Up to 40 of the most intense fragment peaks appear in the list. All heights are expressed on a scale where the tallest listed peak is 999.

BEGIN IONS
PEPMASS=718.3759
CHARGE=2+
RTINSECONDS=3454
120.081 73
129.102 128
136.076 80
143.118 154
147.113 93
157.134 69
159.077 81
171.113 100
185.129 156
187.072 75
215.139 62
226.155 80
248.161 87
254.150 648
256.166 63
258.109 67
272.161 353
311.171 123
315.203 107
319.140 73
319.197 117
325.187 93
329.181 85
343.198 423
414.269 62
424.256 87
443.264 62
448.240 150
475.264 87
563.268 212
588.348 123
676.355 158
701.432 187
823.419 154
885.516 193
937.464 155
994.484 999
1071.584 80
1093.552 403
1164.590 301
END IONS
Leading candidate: GTIAVGNFIDEATK
Estimated confidence: very strong
Mods: none
Calculated mass: 1434.7355 Da
Precursor mass error: +1.2 ppm
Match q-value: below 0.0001
Neutral mass: 1434.737 Da
Order not fixed by the main ion series: G1-T2
Peak labels: 120.08 [imm. F], 129.10 [y1-H2O], 143.12 [internal-AV-CO], 147.11 [y1], 157.13 [internal-IA-CO], 159.08 [b2], 171.11 [internal-AV], 185.13 [internal-IA], 215.14 [internal-TI], 248.16 [y2], 254.15 [b3-H2O], 272.16 [b3], 315.20 [a4], 319.14 [internal-GNF], 319.20 [y3], 325.19 [b4-H2O], 343.20 [b4], 424.26 [b5-H2O], 448.24 [y4], 563.27 [y5], 676.36 [y6], 823.42 [y7], 937.46 [y8], 994.48 [y9], 1093.55 [y10], 1164.59 [y11]

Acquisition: In terms of species, the sample is from Maribacter sp. MAR_2009_72. Conditions of this sample: strain: MAR_2009_72 (DSM 29384); material: cells; medium: HaHa_100V with 0.3 g/L casamino acids; treatment: galactose; dose: 2 g/L; time: harvest at OD600 0.25. Cleavage enzyme: trypsin. Instrument and fragmentation method: Q Exactive HF, HCD.